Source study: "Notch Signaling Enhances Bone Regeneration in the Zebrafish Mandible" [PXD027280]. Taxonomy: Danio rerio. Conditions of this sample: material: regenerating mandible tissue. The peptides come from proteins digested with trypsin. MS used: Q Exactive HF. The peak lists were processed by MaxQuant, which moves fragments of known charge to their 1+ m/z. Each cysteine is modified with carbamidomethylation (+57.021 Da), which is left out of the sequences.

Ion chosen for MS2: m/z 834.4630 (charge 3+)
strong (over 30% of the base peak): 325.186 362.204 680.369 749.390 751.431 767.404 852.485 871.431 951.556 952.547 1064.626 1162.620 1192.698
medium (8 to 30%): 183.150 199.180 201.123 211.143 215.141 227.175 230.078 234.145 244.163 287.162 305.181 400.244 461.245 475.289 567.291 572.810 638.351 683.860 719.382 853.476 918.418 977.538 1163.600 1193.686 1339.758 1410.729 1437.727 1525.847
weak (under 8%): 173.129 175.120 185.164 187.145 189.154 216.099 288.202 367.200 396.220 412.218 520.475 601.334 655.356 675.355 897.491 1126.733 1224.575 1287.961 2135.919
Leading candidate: HTNTLLSPLNAFGALVTLYLGASK 0.99
Monoisotopic mass: 2500.3690 Da; Precursor mass error: -0.7 ppm; Explained intensity: 73%; Cleavages seen: 16 of 23; From protein: Angiotensinogen isoform X1 (agt, A0AC58H0B9); Protein positions: 104-127; Species: Danio rerio
Ion assignments: 173.129: internal-LS-CO | 183.150: internal-PL-CO | 187.145: internal-TL-CO | 199.180: internal-LL-CO | 201.123: internal-LS | 211.143: internal-PL | 215.141: internal-TL | 216.099: internal-TN | 227.175: internal-LL | 234.145: y(2) | 305.181: y(3) | 325.186: internal-PLN | 362.204: y(4) | 412.218: internal-SPLN | 475.289: y(5) | 567.291: b(5) | 572.810: b(11)-H2O++ | 638.351: y(6) | 655.356: b(12)++ | 675.355: b(13)-NH3++ | 680.369: b(6) | 683.860: b(13)++ | 719.382: b(14)++ | 749.390: b(7)-H2O | 751.431: y(7) | 767.404: b(7) | 852.485: y(8) | 951.556: y(9) | 977.538: b(9) | 1064.626: y(10) | 1162.620: b(11) | 1192.698: y(12) | 1339.758: y(13) | 1437.727: b(14)